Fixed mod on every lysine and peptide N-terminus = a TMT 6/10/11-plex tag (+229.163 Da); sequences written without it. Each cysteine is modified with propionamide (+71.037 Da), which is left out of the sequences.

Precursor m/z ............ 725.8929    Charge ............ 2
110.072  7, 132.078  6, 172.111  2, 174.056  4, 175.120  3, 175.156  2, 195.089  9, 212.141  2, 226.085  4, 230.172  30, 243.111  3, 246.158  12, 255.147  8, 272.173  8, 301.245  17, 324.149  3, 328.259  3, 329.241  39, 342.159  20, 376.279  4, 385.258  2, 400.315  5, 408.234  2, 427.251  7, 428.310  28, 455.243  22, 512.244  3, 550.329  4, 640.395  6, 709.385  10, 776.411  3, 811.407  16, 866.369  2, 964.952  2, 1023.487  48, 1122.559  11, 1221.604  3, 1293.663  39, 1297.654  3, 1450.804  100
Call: VVPDSCCK
Probability: 95%
Formula: C56[13C]8H109N13[15N]2O18S2
Calculated mass: 1449.7726 Da
Error: -0.9 ppm
Intensity explained: 42%
Bonds covered: 5 of 7
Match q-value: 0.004
Source protein: CD151 antigen (Cd151, O35566)
Position in protein: 179-186
Protein's organism: Mus musculus
Observed mass: 1449.771 Da
Fragment ions: 230.172 cleaved tag, 301.245 a1, 329.241 b1, 376.279 y1, 400.315 a2, 428.310 b2, 512.244 y6^2, 550.329 y2, 640.395 b4, 811.407 y4, 1023.487 y6, 1122.559 y7

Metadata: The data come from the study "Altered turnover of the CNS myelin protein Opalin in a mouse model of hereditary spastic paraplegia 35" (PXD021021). organism=Mus musculus. Recorded for this sample: material: brain myelin; mixed conditions: wild type and FA2H knockout at 6, 13 and 17 months. Enzyme: trypsin. Data acquired on LTQ Orbitrap Velos. Note that fragments of known charge are reported as if singly charged.